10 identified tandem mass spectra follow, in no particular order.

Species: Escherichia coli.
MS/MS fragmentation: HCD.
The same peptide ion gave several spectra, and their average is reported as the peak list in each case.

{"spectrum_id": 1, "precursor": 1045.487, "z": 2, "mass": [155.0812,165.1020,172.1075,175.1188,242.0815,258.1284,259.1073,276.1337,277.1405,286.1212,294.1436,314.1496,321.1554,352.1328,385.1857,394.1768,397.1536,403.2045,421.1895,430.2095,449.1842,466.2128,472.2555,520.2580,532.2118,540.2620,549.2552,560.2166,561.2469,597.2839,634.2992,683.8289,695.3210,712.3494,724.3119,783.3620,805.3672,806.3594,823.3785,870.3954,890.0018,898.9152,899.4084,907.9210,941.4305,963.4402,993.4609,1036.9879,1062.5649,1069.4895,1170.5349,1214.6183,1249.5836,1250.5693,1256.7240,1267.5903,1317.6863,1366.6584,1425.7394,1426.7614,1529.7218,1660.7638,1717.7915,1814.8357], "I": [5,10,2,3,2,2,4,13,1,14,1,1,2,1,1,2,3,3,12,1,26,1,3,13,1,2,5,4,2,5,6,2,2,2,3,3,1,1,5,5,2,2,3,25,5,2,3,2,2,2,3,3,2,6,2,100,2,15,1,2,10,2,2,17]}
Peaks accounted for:
y11: 1267.5903
PGMY internal: 449.1842
y16^2+: 907.9210
y16: 1814.8357
y12: 1366.6584
PGM internal: 286.1212
b2: 276.1337
y13: 1529.7218
y11^2+: 634.2992
y11-NH3: 1250.5693
y8: 941.4305
b7: 823.3785
y7: 870.3954
PG internal: 155.0812
y5: 597.2839
b2-NH3: 259.1073
b6: 724.3119
y6: 783.3620
y16-NH3^2+: 899.4084
y10: 1170.5349
y3: 403.2045
y1: 175.1188
y15: 1717.7915
y11-H2O: 1249.5836
b5: 561.2469
y9: 1069.4895
y12^2+: 683.8289
y4: 540.2620
y14: 1660.7638
y17-NH3^2+: 963.4402
y16-H2O^2+: 898.9152
MYV internal: 394.1768
GMY internal: 352.1328
b7-NH3: 806.3594
b2 13C: 277.1405
b4: 430.2095
b7-H2O: 805.3672
Plausible peptides:
  FQPGMYVPTQASWGHNNR (prob. 99%)
Molecular formula: C93H132N28O26S | Bonds covered: 15 of 17 | Residues whose order the peaks leave open: F1-Q2

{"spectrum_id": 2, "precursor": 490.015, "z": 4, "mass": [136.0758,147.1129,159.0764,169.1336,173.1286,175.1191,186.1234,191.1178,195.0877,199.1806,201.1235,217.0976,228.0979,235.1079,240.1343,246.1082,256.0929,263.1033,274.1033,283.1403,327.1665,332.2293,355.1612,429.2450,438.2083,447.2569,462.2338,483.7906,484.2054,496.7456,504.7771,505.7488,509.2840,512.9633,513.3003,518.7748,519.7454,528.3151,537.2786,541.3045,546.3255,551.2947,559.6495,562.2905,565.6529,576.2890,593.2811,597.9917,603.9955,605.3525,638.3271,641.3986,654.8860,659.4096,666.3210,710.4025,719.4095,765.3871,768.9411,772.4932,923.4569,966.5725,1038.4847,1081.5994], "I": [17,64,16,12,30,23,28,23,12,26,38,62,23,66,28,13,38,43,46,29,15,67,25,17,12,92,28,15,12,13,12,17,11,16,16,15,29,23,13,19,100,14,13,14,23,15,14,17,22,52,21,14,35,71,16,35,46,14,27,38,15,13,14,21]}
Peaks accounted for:
y5: 546.3255
y4: 447.2569
y6: 659.4096
y3: 332.2293
a2: 235.1079
y1: 147.1129
y11^2+: 605.3525
DGT internal: 274.1033
y13^2+: 719.4095
b2: 263.1033
TV internal: 201.1235
DGT-H2O internal: 256.0929
y7: 772.4932
y13-H2O^2+: 710.4025
y12^2+: 654.8860
TV-CO internal: 173.1286
GK internal: 186.1234
y14^2+: 768.9411
y16^3+: 565.6529
y17^3+: 603.9955
y10: 1081.5994
y10^2+: 541.3045
y4-H2O: 429.2450
y14^3+ 13C: 513.3003
GT internal: 159.0764
y14^3+: 512.9633
y9^2+: 483.7906
b11^2+: 593.2811
y9: 966.5725
KDGH internal: 438.2083
GH internal: 195.0877
Plausible peptides:
  FDGTVEVKDGHLIVN[Deamidated]GKK (prob. 99%)
Molecular formula: C87H141N23O28 | Bonds covered: 14 of 17 | Residues whose order the peaks leave open: G3-T4, G10-H11, G16-K17

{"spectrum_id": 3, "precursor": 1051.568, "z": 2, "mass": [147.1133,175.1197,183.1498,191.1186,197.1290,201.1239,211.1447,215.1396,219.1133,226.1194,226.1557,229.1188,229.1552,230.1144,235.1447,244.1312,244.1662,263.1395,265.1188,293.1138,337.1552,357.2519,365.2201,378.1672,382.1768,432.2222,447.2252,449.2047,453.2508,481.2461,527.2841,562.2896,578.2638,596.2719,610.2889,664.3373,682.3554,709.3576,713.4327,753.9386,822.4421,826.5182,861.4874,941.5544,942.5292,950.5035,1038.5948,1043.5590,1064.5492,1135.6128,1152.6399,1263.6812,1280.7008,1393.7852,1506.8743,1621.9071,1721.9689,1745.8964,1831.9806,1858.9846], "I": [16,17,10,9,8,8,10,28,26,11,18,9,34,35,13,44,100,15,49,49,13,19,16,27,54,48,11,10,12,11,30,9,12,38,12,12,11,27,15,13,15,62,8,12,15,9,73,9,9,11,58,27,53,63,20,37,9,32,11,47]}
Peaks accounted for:
y2: 244.1662
y9: 1038.5948
y12: 1393.7852
y7: 826.5182
y10: 1152.6399
b3: 382.1768
y11: 1280.7008
b16: 1858.9846
b5: 596.2719
y14: 1621.9071
b15: 1745.8964
y11-NH3: 1263.6812
YVD internal: 378.1672
b6: 709.3576
b2: 219.1133
y13: 1506.8743
y3: 357.2519
y2-H2O: 226.1557
y1: 147.1133
y16^2+: 942.5292
YV internal: 263.1395
b7: 822.4421
y6: 713.4327
y13^2+: 753.9386
YV-CO internal: 235.1447
a4: 453.2508
y8: 941.5544
b5-H2O: 578.2638
b4: 481.2461
y10-NH3: 1135.6128
PDIRAE internal: 682.3554
LP internal: 211.1447
AYVD internal: 449.2047
LP-CO internal: 183.1498
DI internal: 229.1188
a2: 191.1186
b9: 1064.5492
b8: 950.5035
DI-CO internal: 201.1239
Plausible peptides:
  FAYVDILQNPDIRAELPK (prob. 99%)
Molecular formula: C97H152N24O28 | Bonds covered: 14 of 17 | Residues whose order the peaks leave open: F1-A2, R13-E15

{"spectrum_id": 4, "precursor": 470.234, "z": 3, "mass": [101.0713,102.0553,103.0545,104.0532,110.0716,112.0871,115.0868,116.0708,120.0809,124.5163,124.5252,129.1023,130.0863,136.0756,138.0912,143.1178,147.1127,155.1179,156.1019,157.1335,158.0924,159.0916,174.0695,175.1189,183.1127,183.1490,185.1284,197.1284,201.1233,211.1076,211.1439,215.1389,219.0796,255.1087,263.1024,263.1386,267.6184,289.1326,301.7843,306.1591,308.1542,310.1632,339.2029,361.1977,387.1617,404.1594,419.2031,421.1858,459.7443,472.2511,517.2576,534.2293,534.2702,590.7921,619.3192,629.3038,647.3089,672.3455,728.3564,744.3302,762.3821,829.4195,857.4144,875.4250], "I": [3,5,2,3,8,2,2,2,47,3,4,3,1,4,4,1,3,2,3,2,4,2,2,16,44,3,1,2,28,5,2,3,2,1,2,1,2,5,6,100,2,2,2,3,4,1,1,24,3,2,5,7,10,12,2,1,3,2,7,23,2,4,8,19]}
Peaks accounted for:
y2: 306.1591
imm. F: 120.0809
a2: 201.1233
y3: 421.1858
b6-H2O: 744.3302
b7: 875.4250
y1: 175.1189
y9^2+: 590.7921
y4: 534.2702
b7-H2O: 857.4144
FDRD internal: 534.2293
b2-H2O: 211.1076
y2-NH3: 289.1326
a1: 102.0553
y8^2+: 517.2576
y1-NH3: 158.0924
DRD internal: 387.1617
b5: 647.3089
y7^2+: 459.7443
imm. M: 104.0532
FD internal: 263.1024
a5: 619.3192
imm. R-NH3: 112.0871
y6: 762.3821
FDR internal: 419.2031
y3-NH3: 404.1594
b5-H2O: 629.3038
Plausible peptides:
  EVFDRDLLDMR (prob. 99%)
Molecular formula: C60H97N17O20S | Bonds covered: 8 of 10 | Residues whose order the peaks leave open: E1-V2, D6-L7

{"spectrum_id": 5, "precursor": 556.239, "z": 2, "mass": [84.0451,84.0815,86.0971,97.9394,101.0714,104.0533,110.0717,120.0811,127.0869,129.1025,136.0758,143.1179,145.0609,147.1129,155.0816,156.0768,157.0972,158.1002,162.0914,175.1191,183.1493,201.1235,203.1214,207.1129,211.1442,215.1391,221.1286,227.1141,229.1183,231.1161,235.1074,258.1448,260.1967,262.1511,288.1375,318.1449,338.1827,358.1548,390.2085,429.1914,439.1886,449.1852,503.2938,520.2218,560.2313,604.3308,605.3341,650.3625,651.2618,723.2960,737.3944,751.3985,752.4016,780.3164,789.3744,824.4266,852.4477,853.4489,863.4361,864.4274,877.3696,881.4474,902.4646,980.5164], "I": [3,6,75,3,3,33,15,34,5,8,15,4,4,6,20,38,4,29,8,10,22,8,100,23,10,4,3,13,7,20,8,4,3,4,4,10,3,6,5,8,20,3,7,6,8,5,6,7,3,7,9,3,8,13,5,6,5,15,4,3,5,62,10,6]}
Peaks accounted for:
y1: 156.0768
imm. F: 120.0811
imm. M: 104.0533
a2: 207.1129
y8^2+: 439.1886
imm. H: 110.0717
imm. Y: 136.0758
y2: 227.1141
y7: 780.3164
PGY internal: 318.1449
b2: 235.1074
y4: 429.1914
y5: 560.2313
y6: 723.2960
y3: 358.1548
PGYMA internal: 520.2218
y8: 877.3696
PGYM internal: 449.1852
PGYMAM internal: 651.2618
Plausible peptides:
  FSPGYMAMAH (prob. 99%)
Molecular formula: C50H70N12O13S2 | Bonds covered: 8 of 9 | Residues whose order the peaks leave open: F1-S2

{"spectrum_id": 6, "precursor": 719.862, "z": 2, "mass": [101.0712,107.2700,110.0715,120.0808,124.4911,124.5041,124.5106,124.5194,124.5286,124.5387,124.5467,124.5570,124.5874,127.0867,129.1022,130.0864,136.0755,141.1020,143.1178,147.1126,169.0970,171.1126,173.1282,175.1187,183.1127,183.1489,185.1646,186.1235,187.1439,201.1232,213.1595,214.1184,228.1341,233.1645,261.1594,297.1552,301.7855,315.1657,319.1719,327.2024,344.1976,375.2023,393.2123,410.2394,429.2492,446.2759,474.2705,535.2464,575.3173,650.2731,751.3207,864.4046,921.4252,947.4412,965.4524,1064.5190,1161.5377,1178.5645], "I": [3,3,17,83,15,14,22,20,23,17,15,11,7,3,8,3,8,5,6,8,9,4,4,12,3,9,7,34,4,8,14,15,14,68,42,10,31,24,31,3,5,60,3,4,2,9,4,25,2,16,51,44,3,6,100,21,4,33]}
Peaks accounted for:
y9: 965.4524
imm. F: 120.0808
a2: 233.1645
b3: 375.2023
y7: 751.3207
y8: 864.4046
b2: 261.1594
NV-CO internal: 186.1235
y11: 1178.5645
y3: 319.1719
y5: 535.2464
NVT internal: 315.1657
y10: 1064.5190
y6: 650.2731
NV internal: 214.1184
LN internal: 228.1341
y1: 175.1187
NVT-H2O internal: 297.1552
a4: 446.2759
VT internal: 201.1232
y9-H2O: 947.4412
y11-NH3: 1161.5377
b4: 474.2705
VT-CO internal: 173.1282
VT-H2O internal: 183.1127
LNV internal: 327.2024
b5: 575.3173
Plausible peptides:
  FLNVTLTDTDSGR (prob. 99%)
Molecular formula: C61H99N17O23 | Bonds covered: 9 of 12 | Residues whose order the peaks leave open: F1-L2, T9-D10, S11-G12

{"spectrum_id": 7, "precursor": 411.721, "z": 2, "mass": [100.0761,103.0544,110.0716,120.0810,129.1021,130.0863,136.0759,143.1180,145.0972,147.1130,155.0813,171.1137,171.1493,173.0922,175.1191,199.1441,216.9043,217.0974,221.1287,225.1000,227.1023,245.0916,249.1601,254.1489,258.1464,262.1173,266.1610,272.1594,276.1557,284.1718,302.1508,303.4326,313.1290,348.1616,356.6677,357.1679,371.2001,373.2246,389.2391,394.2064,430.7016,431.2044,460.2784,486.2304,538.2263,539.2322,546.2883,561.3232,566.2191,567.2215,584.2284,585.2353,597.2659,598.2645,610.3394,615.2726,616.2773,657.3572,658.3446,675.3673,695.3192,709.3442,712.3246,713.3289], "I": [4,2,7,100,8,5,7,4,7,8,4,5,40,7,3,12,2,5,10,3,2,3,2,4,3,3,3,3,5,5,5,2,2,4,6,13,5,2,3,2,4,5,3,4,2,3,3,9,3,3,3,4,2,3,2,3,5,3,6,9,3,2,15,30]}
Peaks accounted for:
imm. F: 120.0810
y5: 561.3232
y6: 675.3673
y1: 147.1130
y1-H2O: 129.1021
y1-NH3: 130.0863
y2: 276.1557
y3: 389.2391
y4: 460.2784
b2: 262.1173
y2-H2O: 258.1464
y6-H2O: 657.3572
y5-H2O^2+: 272.1594
b2-NH3: 245.0916
Plausible peptides:
  FNTALEK (prob. 99%)
Molecular formula: C37H59N9O12 | Bonds covered: 6 of 6 | Residues whose order the peaks leave open: none

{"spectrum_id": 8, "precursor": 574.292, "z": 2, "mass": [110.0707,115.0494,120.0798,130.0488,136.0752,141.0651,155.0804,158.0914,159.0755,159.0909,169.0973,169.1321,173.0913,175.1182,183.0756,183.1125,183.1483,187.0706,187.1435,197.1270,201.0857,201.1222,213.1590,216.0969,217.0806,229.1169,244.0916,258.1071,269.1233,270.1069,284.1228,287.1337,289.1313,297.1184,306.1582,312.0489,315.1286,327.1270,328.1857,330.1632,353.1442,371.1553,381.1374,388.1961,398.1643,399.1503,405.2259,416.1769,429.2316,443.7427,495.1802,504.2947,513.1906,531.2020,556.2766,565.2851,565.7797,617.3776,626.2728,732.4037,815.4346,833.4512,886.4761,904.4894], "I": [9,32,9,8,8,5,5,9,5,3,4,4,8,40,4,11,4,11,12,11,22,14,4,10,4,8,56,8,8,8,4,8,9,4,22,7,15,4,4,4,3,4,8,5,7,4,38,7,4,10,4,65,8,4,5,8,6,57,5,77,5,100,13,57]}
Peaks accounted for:
y7: 833.4512
y6: 732.4037
y4: 504.2947
y8: 904.4894
y5: 617.3776
b3: 244.0916
y1: 175.1182
y3: 405.2259
b2: 115.0494
EA internal: 201.0857
y2: 306.1582
b4: 315.1286
DI-CO internal: 201.1222
y8-H2O: 886.4761
GE internal: 187.0706
a3: 216.0969
y8-H2O^2+: 443.7427
y2-NH3: 289.1313
y1-NH3: 158.0914
b6-H2O: 513.1906
AT internal: 173.0913
DI internal: 229.1169
precursor-H2O^2+: 565.2851
a4: 287.1337
GEA internal: 258.1071
b5: 416.1769
b5-H2O: 398.1643
precursor-NH3^2+: 565.7797
b7-H2O: 626.2728
GE-CO internal: 159.0755
y3-NH3: 388.1961
AT-H2O internal: 155.0804
y7-H2O: 815.4346
b4-H2O: 297.1184
TDI internal: 330.1632
EA-H2O internal: 183.0756
b6: 531.2020
TD internal: 217.0806
DIV internal: 328.1857
IV internal: 213.1590
TDIV internal: 429.2316
Plausible peptides:
  GGEATDIVVMR (prob. 99%)
Molecular formula: C47H82N14O17S | Bonds covered: 9 of 10 | Residues whose order the peaks leave open: none

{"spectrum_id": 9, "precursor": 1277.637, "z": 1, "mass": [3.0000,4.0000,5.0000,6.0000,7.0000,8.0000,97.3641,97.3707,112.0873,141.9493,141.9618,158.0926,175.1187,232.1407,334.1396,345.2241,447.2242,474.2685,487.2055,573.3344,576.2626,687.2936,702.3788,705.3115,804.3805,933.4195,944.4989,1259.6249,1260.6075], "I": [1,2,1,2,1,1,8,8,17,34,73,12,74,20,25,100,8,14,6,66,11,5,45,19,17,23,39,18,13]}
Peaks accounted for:
y3: 345.2241
y1: 175.1187
y5: 573.3344
y6: 702.3788
y8: 944.4989
b3: 334.1396
b8: 933.4195
y2: 232.1407
b6: 705.3115
precursor-H2O: 1259.6249
b7: 804.3805
imm. R-NH3: 112.0873
y4: 474.2685
precursor-NH3: 1260.6075
b5: 576.2626
b4: 447.2242
EEVE internal: 487.2055
b6-H2O: 687.2936
Plausible peptides:
  FGEIEEVELGR (prob. 99%)
Molecular formula: C56H88N14O20 | Bonds covered: 8 of 10 | Residues whose order the peaks leave open: F1-E3

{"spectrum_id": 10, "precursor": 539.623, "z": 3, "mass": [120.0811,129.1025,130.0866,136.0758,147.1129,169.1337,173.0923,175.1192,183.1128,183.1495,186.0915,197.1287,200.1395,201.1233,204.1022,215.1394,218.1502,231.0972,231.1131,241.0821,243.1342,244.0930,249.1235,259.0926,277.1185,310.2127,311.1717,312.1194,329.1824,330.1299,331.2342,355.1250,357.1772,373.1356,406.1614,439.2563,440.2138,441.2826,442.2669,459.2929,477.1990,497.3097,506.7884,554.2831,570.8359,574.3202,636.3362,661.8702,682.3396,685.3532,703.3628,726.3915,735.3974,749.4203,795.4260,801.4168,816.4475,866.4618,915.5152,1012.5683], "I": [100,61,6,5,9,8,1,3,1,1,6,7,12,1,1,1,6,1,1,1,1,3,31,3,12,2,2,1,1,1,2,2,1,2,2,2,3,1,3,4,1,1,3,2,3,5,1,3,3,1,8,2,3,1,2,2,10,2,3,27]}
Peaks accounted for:
imm. F: 120.0811
y1-H2O: 129.1025
a2: 249.1235
y9: 1012.5683
b2: 277.1185
y2-H2O: 200.1395
y7: 816.4475
y1: 147.1129
y6: 703.3628
PV-CO internal: 169.1337
PV internal: 197.1287
y2: 218.1502
y1-NH3: 130.0866
y5: 574.3202
y4: 459.2929
y9^2+: 506.7884
DQ internal: 244.0930
y8: 915.5152
y12-H2O^2+: 661.8702
EE internal: 259.0926
y10^2+: 570.8359
PVLEDQ internal: 682.3396
y13^2+: 735.3974
y4-NH3: 442.2669
y3: 331.2342
PVLED internal: 554.2831
EAK-H2O internal: 311.1717
EDQ internal: 373.1356
PVLE internal: 439.2563
EDQ-H2O internal: 355.1250
y13-H2O^2+: 726.3915
PVL internal: 310.2127
b3: 406.1614
b7: 801.4168
EE-H2O internal: 241.0821
DQL internal: 357.1772
EAK internal: 329.1824
LE internal: 243.1342
y6-H2O: 685.3532
LE-CO internal: 215.1394
y2-NH3: 201.1233
EE-CO internal: 231.0972
EEA internal: 330.1299
EEA-H2O internal: 312.1194
y4-H2O: 441.2826
b4: 477.1990
Plausible peptides:
  FEEAKPVLEDQLAK (prob. 99%)
Molecular formula: C73H117N17O24 | Bonds covered: 13 of 13 | Residues whose order the peaks leave open: none